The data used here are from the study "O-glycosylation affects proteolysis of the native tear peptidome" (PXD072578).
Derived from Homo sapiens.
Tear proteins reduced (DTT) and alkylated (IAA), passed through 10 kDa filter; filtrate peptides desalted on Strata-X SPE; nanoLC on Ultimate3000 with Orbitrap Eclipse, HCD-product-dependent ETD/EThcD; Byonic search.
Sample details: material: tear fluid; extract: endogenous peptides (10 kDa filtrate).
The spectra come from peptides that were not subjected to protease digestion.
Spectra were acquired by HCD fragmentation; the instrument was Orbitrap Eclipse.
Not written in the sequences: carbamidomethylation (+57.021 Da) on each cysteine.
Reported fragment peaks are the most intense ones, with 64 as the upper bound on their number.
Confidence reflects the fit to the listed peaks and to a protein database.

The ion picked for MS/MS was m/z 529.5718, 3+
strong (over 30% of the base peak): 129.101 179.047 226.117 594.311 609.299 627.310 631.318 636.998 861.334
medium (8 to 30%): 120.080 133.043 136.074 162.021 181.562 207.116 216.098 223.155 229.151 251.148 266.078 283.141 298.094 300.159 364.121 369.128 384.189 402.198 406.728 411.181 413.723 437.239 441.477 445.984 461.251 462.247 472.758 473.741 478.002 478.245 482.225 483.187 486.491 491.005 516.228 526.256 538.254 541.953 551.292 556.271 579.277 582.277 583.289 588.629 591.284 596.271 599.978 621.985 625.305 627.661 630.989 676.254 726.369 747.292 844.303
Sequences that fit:
#1 DGKTPGAVNACHLSC (high, 99%)
PTMs: only the fixed ones
Calculated monoisotopic mass: 1585.6977 Da
Precursor error: -2.6 ppm
Share of listed intensity explained: 42%
Backbone bonds with an ion: 9 of 14
Protein's organism: Homo sapiens
Precursor neutral mass: 1585.694 Da
Explained peaks: 627.31 (b7), 609.30 (b7-18), 179.05 (y1), 861.33 (y7), 226.12 (int PGA), 676.25 (y5), 596.27 (b12-17^2+), 516.23 (y4), 283.14 (b3-18), 402.20 (b4), 747.29 (y6), 133.04 (imm(C(cam))), 266.08 (y2), 726.37 (b8), 844.30 (y7-17), 556.27 (b6), 411.18 (int CHL), 384.19 (b4-18), 538.25 (b6-18), 482.23 (b5-17)